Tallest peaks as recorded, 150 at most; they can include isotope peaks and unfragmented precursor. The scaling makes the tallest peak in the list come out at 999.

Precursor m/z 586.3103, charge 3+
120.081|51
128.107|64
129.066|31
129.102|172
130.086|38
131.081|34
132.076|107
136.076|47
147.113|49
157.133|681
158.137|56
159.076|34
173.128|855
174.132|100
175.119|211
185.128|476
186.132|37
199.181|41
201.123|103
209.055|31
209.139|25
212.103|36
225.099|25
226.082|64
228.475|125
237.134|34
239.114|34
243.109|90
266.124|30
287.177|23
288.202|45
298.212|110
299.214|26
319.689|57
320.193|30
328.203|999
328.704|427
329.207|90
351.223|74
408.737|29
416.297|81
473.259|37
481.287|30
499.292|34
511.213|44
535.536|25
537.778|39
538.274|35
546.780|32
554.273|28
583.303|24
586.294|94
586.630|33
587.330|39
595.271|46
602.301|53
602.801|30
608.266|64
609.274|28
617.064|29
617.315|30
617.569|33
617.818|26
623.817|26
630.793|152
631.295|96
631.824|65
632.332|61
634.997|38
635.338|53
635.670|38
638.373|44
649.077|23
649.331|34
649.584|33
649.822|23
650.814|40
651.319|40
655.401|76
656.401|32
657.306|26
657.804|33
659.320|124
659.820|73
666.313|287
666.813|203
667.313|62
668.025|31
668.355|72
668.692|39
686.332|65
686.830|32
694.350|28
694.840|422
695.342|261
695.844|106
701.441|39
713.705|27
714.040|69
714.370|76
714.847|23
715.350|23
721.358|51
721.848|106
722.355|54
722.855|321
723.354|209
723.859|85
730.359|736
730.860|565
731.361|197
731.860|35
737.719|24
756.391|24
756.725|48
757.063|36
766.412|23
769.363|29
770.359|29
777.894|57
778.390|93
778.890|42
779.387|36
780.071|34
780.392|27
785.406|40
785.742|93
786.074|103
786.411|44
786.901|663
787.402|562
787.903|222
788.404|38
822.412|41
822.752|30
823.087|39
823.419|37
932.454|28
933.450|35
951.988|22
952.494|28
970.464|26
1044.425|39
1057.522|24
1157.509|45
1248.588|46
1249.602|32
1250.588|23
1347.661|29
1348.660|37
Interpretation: ALLAANEEEDREIRK [firm]
PTMs: none | Elemental formula: C73H125N23O27 | Monoisotopic mass: 1755.9115 Da | Precursor mass error: -1.4 ppm | Matched intensity: 45%
Annotation: 147.113 -> y1; 416.297 -> y3; 701.441 -> y5; 351.223 -> y5++; 408.737 -> y6++; 473.259 -> y7++; 537.778 -> y8++; 602.301 -> y9++; 659.320 -> y10++; 694.840 -> y11++; 730.359 -> y12++; 786.901 -> y13++; 185.128 -> b2; 298.212 -> b3; 129.102 -> y1-H2O; 130.086 -> y1-NH3; 1057.522 -> y8-NH3; 650.814 -> y10-NH3++; 686.332 -> y11-NH3++; 721.358 -> y12-H2O++; 721.848 -> y12-NH3++; 777.894 -> y13-H2O++; 778.390 -> y13-NH3++; 157.133 -> a2; 158.137 -> a2 13C; 186.132 -> b2 13C; 299.214 -> b3 13C; 602.801 -> y9++ 13C; 651.319 -> y10-NH3++ 13C; 659.820 -> y10++ 13C; 686.830 -> y11-NH3++ 13C; 695.342 -> y11++ 13C; 695.844 -> y11++ 13C2; 722.355 -> y12-NH3++ 13C; 730.860 -> y12++ 13C; 731.361 -> y12++ 13C2; 731.860 -> y12++ 13C3; 778.890 -> y13-NH3++ 13C; 779.387 -> y13-NH3++ 13C2; 787.402 -> y13++ 13C; 787.903 -> y13++ 13C2; 788.404 -> y13++ 13C3

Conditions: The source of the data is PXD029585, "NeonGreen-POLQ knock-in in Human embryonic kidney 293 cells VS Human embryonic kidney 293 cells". Sample organism: Homo sapiens. Conditions of this sample: strain: HEK-293T; material: nuclear extract; extract: mNeonGreen-Trap immunoprecipitation. Digestion of the proteins employed trypsin. Precursors were fragmented using HCD; instrument: Orbitrap Exploris 480.